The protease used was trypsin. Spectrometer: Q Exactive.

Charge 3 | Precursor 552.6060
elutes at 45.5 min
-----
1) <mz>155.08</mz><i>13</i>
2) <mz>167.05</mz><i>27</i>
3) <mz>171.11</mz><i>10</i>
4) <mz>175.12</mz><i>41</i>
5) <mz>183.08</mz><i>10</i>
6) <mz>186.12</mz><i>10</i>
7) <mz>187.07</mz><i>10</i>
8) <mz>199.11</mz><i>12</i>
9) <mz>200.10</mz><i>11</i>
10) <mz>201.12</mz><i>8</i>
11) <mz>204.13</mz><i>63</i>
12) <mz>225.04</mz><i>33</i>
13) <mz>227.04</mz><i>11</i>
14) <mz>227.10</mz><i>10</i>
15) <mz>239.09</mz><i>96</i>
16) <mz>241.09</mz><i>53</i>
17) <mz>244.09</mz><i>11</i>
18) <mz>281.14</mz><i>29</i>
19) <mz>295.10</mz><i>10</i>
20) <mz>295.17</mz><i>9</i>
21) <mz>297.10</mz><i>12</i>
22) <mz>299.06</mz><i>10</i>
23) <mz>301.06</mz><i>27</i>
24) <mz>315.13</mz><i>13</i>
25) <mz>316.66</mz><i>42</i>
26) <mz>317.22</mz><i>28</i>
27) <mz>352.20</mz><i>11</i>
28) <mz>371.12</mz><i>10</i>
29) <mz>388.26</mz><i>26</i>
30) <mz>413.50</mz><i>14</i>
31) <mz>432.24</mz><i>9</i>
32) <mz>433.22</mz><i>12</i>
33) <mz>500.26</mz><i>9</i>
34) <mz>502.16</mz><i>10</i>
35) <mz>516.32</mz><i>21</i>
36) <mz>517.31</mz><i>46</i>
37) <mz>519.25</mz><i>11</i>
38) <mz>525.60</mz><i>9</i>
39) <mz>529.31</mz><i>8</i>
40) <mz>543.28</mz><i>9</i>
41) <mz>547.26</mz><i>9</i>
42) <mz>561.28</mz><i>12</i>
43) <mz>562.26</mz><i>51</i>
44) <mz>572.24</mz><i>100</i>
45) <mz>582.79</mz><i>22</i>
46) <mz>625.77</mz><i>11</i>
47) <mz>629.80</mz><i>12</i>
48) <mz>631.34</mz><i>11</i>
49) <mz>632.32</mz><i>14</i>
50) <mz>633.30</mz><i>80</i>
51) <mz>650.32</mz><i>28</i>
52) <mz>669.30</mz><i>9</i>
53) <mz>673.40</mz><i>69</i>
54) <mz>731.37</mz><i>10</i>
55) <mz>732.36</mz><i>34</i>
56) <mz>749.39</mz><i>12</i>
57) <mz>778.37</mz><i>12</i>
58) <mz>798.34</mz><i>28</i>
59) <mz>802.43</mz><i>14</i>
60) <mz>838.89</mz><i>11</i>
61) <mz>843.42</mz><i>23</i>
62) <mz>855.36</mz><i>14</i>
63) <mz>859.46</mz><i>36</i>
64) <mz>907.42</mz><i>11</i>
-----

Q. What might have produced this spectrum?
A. QALHEAVEM[Oxidation]DQAIGK [0.99]

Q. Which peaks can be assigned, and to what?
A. 633.30 b6-NH3, 204.13 y2, 562.26 b5-NH3, 316.66 b6-H2O++, 732.36 b7-NH3, 281.14 b5-H2O++, 650.32 b6, 317.22 y3, 388.26 y4, 843.42 y8-CH4SO, 516.32 y5, 632.32 b6-H2O, 315.13 int(DQA), 778.37 y7, 433.22 b4-NH3, 561.28 b5-H2O, 749.39 b7, 200.10 b2, 907.42 y8, 625.77 b11-H2O++, 631.34 y6, 186.12 y2-H2O, 183.08 b2-NH3, 432.24 b4-H2O, 295.17 b3-H2O
Probable co-eluting peptide: RGDGADPEGEGVTLQR/3 at m/z 552.94, with 175.12 y1, 572.24 b6, 673.40 y6, 798.34 b8, 802.43 y7, 859.46 y8